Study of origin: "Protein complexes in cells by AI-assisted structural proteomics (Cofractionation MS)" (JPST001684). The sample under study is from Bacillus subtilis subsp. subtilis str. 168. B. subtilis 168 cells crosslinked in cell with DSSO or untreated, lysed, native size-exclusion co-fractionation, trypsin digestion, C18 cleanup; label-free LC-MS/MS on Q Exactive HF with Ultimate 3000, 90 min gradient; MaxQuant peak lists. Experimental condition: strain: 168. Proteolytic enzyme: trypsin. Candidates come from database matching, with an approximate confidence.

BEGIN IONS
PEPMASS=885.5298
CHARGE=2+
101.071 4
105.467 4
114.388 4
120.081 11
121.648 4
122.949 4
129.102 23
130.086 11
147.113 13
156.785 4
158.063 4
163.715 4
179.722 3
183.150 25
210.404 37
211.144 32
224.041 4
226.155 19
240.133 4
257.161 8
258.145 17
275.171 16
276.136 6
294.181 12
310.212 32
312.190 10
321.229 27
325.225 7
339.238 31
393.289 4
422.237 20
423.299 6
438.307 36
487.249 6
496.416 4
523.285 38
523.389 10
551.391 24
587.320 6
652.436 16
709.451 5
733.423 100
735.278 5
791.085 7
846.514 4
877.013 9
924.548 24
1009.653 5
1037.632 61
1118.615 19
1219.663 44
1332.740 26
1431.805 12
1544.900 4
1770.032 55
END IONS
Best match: KPIVITGSQIPITFQK (confident)
PTMs: none
Chemical formula: C83H140N20O22
Measured neutral mass: 1769.045 Da
Explained peaks:
ion	m/z
immonium Q	101.07
immonium F	120.08
y1-H2O	129.10
y1-NH3	130.09
y1	147.11
internal PI-CO	183.15
internal PI	211.14
b2	226.16
y2-H2O	257.16
y2-NH3	258.15
y2	275.17
internal PIT-H2O	294.18
internal PIV	310.21
internal PIT	312.19
b3-H2O	321.23
b3	339.24
y3	422.24
b4	438.31
y4	523.29
b5	551.39
internal PITFQ	587.32
b6	652.44
b7	709.45
y6	733.42
y7	846.51
p-NH3++	877.01
b9	924.55
b10	1037.63
y10	1118.62
y11	1219.66
y12	1332.74
y13	1431.81
y14	1544.90